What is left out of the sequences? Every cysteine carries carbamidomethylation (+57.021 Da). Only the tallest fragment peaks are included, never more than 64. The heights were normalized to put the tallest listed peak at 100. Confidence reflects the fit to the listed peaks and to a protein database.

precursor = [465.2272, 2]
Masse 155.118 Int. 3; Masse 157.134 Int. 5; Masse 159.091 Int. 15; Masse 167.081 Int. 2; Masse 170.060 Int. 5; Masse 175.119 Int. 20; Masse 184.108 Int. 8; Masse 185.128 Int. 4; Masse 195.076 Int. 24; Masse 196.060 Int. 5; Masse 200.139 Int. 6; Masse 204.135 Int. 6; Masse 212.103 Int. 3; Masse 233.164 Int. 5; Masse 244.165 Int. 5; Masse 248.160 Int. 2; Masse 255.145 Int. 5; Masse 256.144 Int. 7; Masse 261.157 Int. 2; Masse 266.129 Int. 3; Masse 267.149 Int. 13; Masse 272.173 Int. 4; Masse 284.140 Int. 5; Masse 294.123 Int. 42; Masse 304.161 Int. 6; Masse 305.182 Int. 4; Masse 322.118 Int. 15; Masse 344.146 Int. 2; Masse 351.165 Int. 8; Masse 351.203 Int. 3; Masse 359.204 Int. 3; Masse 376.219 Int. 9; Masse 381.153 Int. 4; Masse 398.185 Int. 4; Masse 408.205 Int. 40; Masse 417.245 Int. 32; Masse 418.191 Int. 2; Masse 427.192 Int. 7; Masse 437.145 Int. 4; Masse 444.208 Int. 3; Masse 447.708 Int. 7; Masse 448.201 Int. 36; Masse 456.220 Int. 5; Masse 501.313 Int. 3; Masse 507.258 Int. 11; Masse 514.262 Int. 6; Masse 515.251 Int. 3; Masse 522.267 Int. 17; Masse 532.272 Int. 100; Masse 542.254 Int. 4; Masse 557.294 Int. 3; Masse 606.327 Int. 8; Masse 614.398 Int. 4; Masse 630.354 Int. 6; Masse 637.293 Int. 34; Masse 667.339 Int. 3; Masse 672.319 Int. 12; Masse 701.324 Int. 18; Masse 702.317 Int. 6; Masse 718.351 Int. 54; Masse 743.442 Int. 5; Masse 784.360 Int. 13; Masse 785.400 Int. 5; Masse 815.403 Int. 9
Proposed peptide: NPWDLER [secure]
Monoisotopic mass: 928.4403 Da
Precursor mass error: -0.5 ppm
Taxon: Aquifex aeolicus
Measured neutral mass: 928.440 Da
Order not shown by the fragments: none
Matched peaks: W immonium (159.091) | y(1) (175.119) | a(2) (184.108) | b(2)-NH3 (195.076) | b(2) (212.103) | int(PW-CO) (256.144) | int(PW) (284.140) | y(2) (304.161) | y(5)-NH3++ (351.165) | b(3)-NH3 (381.153) | b(3) (398.185) | y(6)++ (408.205) | y(3) (417.245) | precursor-H2O++ (456.220) | y(4)-H2O (514.262) | y(4) (532.272) | y(5)-NH3 (701.324) | y(5) (718.351) | y(6) (815.403)
Further peaks fit a co-eluting peptide: FFDYSPR, charge 2, m/z 466.22; its peaks: y(2) (272.173) | y(3) (359.204) | y(4) (522.267) | y(5) (637.293) | y(6) (784.360)

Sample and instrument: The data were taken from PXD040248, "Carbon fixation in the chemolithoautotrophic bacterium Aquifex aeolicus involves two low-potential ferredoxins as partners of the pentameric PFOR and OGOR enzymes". This one is from Aquifex aeolicus. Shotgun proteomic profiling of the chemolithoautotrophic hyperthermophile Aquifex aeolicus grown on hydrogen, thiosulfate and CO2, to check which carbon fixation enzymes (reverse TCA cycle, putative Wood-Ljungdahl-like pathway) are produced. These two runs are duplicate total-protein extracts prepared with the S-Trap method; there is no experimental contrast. Peptides were generated by digestion with trypsin. Acquired on Q Exactive with HCD.